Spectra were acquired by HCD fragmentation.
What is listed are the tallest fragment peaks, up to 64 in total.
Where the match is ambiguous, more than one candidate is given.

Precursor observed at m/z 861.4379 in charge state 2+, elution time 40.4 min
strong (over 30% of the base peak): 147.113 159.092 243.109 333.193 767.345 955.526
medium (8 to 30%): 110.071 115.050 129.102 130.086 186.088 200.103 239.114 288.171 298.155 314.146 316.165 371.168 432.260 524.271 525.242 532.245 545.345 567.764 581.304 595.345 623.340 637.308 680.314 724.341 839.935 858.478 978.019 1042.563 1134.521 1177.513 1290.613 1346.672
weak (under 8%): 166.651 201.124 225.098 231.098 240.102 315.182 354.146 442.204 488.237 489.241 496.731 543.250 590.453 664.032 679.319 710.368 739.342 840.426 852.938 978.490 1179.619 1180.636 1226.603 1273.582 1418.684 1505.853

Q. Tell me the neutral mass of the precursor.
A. Using (m/z − 1.00728) × 2, the mass is 1720.861 Da.

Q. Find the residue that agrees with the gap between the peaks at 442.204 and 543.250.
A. The gap equals 101.046 and corresponds to threonine (T), which has a residue mass of 101.048.

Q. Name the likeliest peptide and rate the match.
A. [Carbamyl]-AAGAGATHSPPTDLVWK
Assignment confidence: 0.99
Other contenders: none

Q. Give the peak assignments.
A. 147.113 = y1, 333.193 = y2, 432.260 = y3, 545.345 = y4, 858.478 = y7, 955.526 = y8, 1042.563 = y9, 1179.619 = y10, 115.050 = b1, 186.088 = b2, 243.109 = b3, 314.146 = b4, 371.168 = b5, 442.204 = b6, 543.250 = b7, 680.314 = b8, 767.345 = b9, 1177.513 = b13, 1290.613 = b14, 129.102 = y1-H2O, 130.086 = y1-NH3, 315.182 = y2-H2O, 316.165 = y2-NH3, 581.304 = y10-H2O^2, 225.098 = b3-H2O, 525.242 = b7-H2O, 200.103 = int(AGA), 239.114 = int(TH), 524.271 = int(PPTDL), 623.340 = int(PPTDLV), 110.071 = imm H, 159.092 = imm W

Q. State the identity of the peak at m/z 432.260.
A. Ion: y3. m/z: 432.260. Corresponds to the last 3 residues (VWK), charge 1+.

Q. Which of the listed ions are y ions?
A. y1, y2, y3, y4, y7, y8, y9 and y10.